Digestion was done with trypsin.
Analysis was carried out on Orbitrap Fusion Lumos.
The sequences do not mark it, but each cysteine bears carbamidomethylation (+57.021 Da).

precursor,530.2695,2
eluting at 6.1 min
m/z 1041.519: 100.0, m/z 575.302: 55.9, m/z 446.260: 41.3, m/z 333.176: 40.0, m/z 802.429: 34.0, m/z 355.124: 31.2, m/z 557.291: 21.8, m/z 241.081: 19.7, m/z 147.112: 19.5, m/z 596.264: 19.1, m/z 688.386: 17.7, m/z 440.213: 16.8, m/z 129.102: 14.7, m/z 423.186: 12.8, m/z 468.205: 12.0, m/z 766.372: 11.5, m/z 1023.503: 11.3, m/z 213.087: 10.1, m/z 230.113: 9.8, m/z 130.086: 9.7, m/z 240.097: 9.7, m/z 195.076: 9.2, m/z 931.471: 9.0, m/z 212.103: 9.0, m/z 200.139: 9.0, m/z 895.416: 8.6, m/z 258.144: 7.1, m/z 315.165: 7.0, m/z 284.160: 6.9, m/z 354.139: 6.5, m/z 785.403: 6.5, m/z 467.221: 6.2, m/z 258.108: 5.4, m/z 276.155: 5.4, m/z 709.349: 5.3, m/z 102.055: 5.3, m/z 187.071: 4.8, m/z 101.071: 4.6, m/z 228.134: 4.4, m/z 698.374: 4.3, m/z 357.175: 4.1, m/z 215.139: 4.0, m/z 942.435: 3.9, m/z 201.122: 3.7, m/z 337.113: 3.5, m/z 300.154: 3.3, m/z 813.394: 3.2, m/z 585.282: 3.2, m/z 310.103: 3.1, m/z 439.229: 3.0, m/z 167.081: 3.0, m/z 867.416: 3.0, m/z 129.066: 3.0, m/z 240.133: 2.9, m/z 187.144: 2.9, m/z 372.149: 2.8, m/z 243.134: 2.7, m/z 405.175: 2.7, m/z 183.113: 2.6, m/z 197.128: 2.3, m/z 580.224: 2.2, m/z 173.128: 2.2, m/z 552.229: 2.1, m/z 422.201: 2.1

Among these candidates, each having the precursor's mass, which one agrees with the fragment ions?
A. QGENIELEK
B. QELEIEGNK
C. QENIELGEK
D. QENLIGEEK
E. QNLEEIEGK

C
Matched ions (b and y): 3 for A, 4 for B, 10 for C, 8 for D and 5 for E.

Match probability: 99%
Annotation: 147.112 = y1, 276.155 = y2, 333.176 = y3, 446.260 = y4, 575.302 = y5, 688.386 = y6, 802.429 = y7, 931.471 = y8, 258.108 = b2, 372.149 = b3, 129.102 = y1-H2O, 130.086 = y1-NH3, 258.144 = y2-H2O, 315.165 = y3-H2O, 557.291 = y5-H2O, 785.403 = y7-NH3, 240.097 = b2-H2O, 241.081 = b2-NH3, 354.139 = b3-H2O, 355.124 = b3-NH3, 467.221 = b4-H2O, 468.205 = b4-NH3, 596.264 = b5-H2O, 709.349 = b6-H2O, 766.372 = b7-H2O, 895.416 = b8-H2O, 101.071 = a1, 230.113 = a2, 187.071 = int(GE), 200.139 = int(NI-CO), 215.139 = int(IE-CO), 228.134 = int(NI), 243.134 = int(IE), 300.154 = int(ELG), 357.175 = int(ENI), 102.055 = imm. E